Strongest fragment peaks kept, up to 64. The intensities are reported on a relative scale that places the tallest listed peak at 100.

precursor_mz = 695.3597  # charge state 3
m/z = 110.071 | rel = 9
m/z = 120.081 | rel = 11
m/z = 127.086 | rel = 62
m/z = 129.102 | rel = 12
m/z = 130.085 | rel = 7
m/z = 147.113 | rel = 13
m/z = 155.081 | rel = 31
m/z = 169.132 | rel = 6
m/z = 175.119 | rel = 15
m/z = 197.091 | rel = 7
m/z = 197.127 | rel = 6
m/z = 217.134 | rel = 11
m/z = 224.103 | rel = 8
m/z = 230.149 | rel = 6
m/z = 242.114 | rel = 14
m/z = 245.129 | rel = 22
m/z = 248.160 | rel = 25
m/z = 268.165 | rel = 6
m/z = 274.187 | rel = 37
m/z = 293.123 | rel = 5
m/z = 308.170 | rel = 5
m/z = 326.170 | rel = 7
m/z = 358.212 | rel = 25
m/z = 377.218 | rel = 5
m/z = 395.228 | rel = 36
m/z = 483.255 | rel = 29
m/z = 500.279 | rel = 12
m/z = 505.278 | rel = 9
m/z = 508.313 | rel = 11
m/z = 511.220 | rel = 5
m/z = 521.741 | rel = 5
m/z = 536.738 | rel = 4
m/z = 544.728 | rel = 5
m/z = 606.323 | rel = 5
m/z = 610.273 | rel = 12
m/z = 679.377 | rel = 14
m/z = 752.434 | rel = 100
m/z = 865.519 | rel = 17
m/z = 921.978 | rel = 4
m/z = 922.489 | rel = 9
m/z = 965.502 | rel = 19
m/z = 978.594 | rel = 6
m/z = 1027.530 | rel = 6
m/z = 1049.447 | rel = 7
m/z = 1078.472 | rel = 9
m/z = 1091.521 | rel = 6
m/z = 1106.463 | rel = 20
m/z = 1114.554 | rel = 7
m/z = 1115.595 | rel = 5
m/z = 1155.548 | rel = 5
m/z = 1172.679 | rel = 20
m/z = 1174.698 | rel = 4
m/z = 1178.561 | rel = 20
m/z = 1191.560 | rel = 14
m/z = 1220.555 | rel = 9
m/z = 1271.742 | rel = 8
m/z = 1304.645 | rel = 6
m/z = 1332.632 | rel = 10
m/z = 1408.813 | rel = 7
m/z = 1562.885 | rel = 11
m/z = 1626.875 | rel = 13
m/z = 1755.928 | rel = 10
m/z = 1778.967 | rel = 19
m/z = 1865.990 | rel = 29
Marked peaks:
* 110.071 = Imm-H
* 120.081 = Imm-F
* 127.086 = a2
* 129.102 = y1-H2O
* 130.085 = y1-NH3
* 147.113 = y1
* 155.081 = b2
* 217.134 = int. PF-CO
* 224.103 = b3-H2O
* 230.149 = y2-H2O
* 242.114 = b3
* 245.129 = int. PF
* 248.160 = y2
* 308.170 = int. GHL
* 358.212 = int. IPF
* 377.218 = y3-H2O
* 395.228 = y3
* 505.278 = int. PFIF
* 508.313 = y4
* 511.220 = b6-H2O
* 544.728 = b11-H2O 2+
* 610.273 = b12 2+
* 752.434 = y6
* 865.519 = y7
* 921.978 = y16 2+
* 965.502 = y17 2+
* 978.594 = y8
* 1078.472 = a11
* 1106.463 = b11
* 1155.548 = b12-CH4SO
* 1172.679 = y10
* 1271.742 = y11
* 1304.645 = a13
* 1332.632 = b13
* 1408.813 = y12
* 1562.885 = y14-CH4SO
* 1626.875 = y14
* 1755.928 = y15
* 1778.967 = y16-CH4SO
* 1865.990 = y17-CH4SO
Suggested sequence: GPSSEAM(ox)HVGHLIPFIFTK
ID confidence: almost certain
Chemical formula: C96H146N24O26S
Intensity explained: 73%
Cleavages seen: 14 of 18
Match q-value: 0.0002
Measured neutral mass: 2083.057 Da
Order taken from the database: G1-P2, A6-M7, G10-H11, P14-F15

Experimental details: Conditions of this sample: material: cells. The digest was prepared with trypsin. The measurements were made on Orbitrap Fusion Lumos.